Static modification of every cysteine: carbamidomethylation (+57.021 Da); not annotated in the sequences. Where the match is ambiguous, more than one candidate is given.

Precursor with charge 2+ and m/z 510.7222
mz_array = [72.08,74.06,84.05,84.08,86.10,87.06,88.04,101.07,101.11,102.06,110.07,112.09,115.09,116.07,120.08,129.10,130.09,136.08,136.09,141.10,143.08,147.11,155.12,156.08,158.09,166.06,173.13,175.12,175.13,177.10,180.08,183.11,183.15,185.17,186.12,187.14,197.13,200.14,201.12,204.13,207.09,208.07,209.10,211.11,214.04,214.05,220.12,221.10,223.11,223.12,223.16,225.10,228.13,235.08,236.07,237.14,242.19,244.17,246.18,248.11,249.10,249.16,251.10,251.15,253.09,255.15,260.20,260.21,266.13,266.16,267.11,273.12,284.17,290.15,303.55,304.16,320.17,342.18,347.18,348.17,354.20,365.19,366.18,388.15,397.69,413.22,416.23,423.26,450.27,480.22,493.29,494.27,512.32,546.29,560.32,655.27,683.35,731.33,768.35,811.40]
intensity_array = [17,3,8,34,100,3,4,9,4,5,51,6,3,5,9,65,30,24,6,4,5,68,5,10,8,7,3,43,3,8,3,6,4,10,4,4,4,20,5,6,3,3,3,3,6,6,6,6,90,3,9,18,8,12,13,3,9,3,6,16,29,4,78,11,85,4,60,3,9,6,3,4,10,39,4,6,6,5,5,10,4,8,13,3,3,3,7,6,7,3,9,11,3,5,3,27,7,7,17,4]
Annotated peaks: 175.12 y1 +R; 290.15 y2 +D; 655.27 y5 +SYD; 768.35 y6 +I; 253.09 b2 +DH; 366.18 b3 +I; 158.09 y1-NH3; 273.12 y2-NH3; 388.15 y3-NH3; 235.08 b2-H2O; 348.17 b3-H2O; 88.04 a1; 225.10 a2; 86.10 imm(L/I); 110.07 imm(H); 112.09 imm(R-NH3); 136.08 imm(Y)
Potential peptides:
* DHISYDDR 98%
Modifications: none
Molecular formula: C42H61N13O17
Theoretical neutral mass: 1019.4308 Da
Precursor error: -1.0 ppm
Protein's organism: Staphylococcus aureus
Stretches of unproven order: D1-H2, S4-D6

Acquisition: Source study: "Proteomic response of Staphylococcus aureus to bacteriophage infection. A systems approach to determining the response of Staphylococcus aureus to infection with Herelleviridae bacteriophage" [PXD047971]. This sample is of Staphylococcus aureus origin. Proteins were cut into peptides with trypsin. Run on Q Exactive HF.